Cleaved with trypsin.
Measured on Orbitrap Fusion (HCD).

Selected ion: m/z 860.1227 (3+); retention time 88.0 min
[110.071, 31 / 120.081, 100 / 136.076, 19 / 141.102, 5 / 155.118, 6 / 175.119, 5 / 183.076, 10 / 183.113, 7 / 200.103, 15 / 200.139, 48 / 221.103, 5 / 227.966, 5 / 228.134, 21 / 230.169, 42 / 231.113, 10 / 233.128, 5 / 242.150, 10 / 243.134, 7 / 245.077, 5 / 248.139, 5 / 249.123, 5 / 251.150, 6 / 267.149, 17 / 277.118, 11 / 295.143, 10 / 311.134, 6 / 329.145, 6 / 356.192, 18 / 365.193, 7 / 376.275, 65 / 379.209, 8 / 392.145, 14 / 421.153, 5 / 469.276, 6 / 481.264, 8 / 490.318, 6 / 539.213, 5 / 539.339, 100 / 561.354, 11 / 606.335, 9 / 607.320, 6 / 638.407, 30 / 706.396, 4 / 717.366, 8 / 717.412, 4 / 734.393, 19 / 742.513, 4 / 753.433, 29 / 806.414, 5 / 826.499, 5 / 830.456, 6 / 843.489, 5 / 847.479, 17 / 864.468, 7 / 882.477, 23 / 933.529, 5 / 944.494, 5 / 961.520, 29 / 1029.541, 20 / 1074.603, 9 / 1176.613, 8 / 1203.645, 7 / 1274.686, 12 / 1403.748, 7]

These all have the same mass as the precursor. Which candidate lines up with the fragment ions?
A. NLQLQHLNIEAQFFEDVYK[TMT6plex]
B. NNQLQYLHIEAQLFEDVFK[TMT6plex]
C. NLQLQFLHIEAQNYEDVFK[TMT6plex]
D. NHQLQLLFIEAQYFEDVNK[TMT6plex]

A.

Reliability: confident
Fragment matches: 110.071 is imm H | 120.081 is imm F | 136.076 is imm Y | 200.103 is int(AQ) | 200.139 is a2 | 228.134 is b2 | 230.169 is tag ion | 242.150 is int(LQ) | 243.134 is int(IE) | 245.077 is int(ED) | 249.123 is int(FE-CO) | 251.150 is int(HL) | 267.149 is int(FF-CO) | 277.118 is int(FE) | 295.143 is int(FF) | 311.134 is int(EAQ-H2O) | 329.145 is int(EAQ) | 356.192 is b3 | 365.193 is int(HLN) | 376.275 is y1 | 379.209 is int(LQH) | 392.145 is int(FED) | 469.276 is b4 | 481.264 is b8^2 | 539.213 is int(FFED) | 539.339 is y2 | 638.407 is y3 | 706.396 is a6 | 717.366 is b6-NH3 | 734.393 is b6 | 753.433 is y4 | 830.456 is b7-NH3 | 847.479 is b7 | 864.468 is y5-H2O | 882.477 is y5 | 933.529 is a8 | 944.494 is b8-NH3 | 961.520 is b8 | 1029.541 is y6 | 1074.603 is b9 | 1176.613 is y7 | 1203.645 is b10 | 1274.686 is b11